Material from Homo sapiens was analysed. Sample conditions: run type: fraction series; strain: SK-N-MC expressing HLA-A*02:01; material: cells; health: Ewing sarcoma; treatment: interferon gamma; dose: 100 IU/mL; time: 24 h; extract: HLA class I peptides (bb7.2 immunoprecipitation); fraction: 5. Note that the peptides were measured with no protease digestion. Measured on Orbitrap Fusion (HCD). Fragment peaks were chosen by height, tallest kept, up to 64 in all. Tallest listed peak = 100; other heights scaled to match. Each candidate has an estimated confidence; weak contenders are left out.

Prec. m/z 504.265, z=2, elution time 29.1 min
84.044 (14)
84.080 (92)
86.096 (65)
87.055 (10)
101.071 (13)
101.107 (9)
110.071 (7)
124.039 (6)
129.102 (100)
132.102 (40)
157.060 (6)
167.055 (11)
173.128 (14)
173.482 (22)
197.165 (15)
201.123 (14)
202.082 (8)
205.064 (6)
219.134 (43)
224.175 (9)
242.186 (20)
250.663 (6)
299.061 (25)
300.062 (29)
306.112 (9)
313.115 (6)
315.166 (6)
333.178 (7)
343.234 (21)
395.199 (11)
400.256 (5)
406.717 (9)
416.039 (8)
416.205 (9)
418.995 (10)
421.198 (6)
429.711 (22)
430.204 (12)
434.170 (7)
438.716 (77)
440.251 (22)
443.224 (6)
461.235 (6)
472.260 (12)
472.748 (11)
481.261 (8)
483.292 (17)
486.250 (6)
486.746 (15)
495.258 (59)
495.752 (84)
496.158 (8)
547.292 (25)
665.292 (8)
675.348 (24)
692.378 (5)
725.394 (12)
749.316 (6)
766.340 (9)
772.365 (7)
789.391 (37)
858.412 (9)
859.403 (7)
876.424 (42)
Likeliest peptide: KLTGM[+15.9949]QNSL (secure, 99%)
Modifications: oxidation on M5
Formula: C41H74N12O15S
Calculated mass: 1006.5117 Da
Cleavages seen: 7 of 8
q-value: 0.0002
Protein's organism: Homo sapiens
Precursor neutral mass: 1006.515 Da
Order taken from the database: K1-L2
Fragment ions: 84.044 (imm Q-NH3), 84.080 (imm K-NH3), 86.096 (imm L/I), 87.055 (imm N), 101.071 (imm Q), 101.107 (a1), 132.102 (y1), 201.123 (y2-H2O), 202.082 (internal NS), 205.064 (internal GM[+15.9949]), 219.134 (y2), 224.175 (b2-H2O), 242.186 (b2), 306.112 (internal TGM[+15.9949]), 315.166 (y3-H2O), 333.178 (y3), 343.234 (b3), 395.199 (b7^2+), 400.256 (b4), 429.711 (b8-H2O^2+), 430.204 (b8-NH3^2+), 434.170 (internal TGM[+15.9949]Q), 438.716 (b8^2+), 443.224 (y4-H2O), 461.235 (y4), 472.260 (parent-CH4SO^2+), 483.292 (b5-CH4SO), 495.258 (parent-H2O^2+), 495.752 (parent-NH3^2+), 547.292 (b5), 665.292 (y6), 675.348 (b6), 725.394 (b7-CH4SO), 749.316 (y7-NH3), 766.340 (y7), 772.365 (b7-NH3), 789.391 (b7), 858.412 (b8-H2O), 859.403 (b8-NH3), 876.424 (b8)